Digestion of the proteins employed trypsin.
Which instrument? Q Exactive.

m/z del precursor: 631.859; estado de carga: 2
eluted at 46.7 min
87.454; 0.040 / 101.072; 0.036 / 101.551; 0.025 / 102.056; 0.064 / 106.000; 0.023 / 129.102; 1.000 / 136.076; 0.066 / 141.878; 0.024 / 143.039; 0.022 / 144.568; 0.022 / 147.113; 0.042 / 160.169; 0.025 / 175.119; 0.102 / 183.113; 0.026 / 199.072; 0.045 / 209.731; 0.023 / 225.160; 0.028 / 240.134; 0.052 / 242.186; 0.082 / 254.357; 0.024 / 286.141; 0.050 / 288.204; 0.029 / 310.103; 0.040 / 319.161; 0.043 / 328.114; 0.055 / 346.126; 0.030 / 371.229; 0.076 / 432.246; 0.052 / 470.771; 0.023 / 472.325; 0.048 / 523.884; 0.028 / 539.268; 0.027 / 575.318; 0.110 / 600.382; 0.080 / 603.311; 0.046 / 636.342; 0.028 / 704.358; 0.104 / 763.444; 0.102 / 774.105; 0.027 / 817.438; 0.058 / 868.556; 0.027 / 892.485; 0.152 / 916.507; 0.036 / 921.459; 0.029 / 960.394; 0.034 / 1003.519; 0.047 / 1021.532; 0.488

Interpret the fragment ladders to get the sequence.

The precursor at m/z 631.859 with charge 2+ has a neutral mass of 1261.703 Da.

y-ion ladder, read starting at the C-terminus, from H2O plus a proton (19.018):
y1 175.119: +156.101 = R
y2 288.204: +113.085 = L/I
y4 472.325: +184.121 = a gap that may be A + L/I (this step gives no order)
y5 600.382: +128.057 = Q
y6 763.444: +163.062 = Y
y7 892.485: +129.041 = E
y8 1021.532: +129.047 = E
From the final y ion to the whole peptide (MH+): 241.18 = a gap that may be K + L/I (this step gives no order)

Starting from a proton (1.007), the b series reads from the N-terminus:
b2 242.186: +241.179 = a gap that may be K + L/I (this step gives no order)
b3 371.229: +129.043 = E

What the steps support is {241.179}EEYQ{184.121}LR; they leave the rest open. L = Leu or Ile.

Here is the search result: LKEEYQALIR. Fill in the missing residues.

- LK: calculated 241.179, observed 241.179
- AL: calculated 184.121, observed 184.121
Total: 1261.703 Da calculated, 1261.703 Da from the precursor.

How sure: very high
What each peak is: 101.07 -> imm(Q), 102.06 -> imm(E), 136.08 -> imm(Y), 175.12 -> y1, 225.16 -> b2-NH3, 242.19 -> b2, 288.20 -> y2, 371.23 -> b3, 472.33 -> y4, 575.32 -> y9++, 600.38 -> y5, 763.44 -> y6, 892.49 -> y7, 1003.52 -> y8-H2O, 1021.53 -> y8